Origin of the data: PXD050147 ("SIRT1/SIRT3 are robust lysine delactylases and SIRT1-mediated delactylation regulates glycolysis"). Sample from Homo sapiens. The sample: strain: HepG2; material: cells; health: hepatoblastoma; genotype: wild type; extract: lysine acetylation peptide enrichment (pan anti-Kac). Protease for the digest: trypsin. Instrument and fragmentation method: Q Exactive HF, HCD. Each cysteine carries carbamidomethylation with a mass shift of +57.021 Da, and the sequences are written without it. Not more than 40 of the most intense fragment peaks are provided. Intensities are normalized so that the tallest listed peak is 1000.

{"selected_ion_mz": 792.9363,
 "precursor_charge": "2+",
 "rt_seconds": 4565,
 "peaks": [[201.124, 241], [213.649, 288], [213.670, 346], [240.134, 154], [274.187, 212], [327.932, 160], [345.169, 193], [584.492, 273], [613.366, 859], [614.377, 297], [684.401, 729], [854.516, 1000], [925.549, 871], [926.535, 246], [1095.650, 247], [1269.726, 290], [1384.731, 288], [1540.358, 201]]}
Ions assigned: y2+ +VR 274.187 | y5+ +PLE 613.366 | y6+ +A 684.401 | y8+ +GL 854.516 | y9+ +A 925.549 | y10+ +K[+42.0106] 1095.650 | y12+ +SS 1269.726 | y13+ +D 1384.731 | b2+ +TV 201.124
Interpretation: TVDSSK[+42.0106]AGLAPLEVR
Probability: 0.99
Chemical formula: C68H117N19O24 | Monoisotopic mass: 1583.8519 Da | Error: +3.9 ppm | Matched intensity: 69% | Bond coverage: 8 of 14 | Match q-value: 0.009 | From protein: Filamin-B (FLNB, O75369) | Organism: Homo sapiens | Peptide ends: one end was not made by the enzyme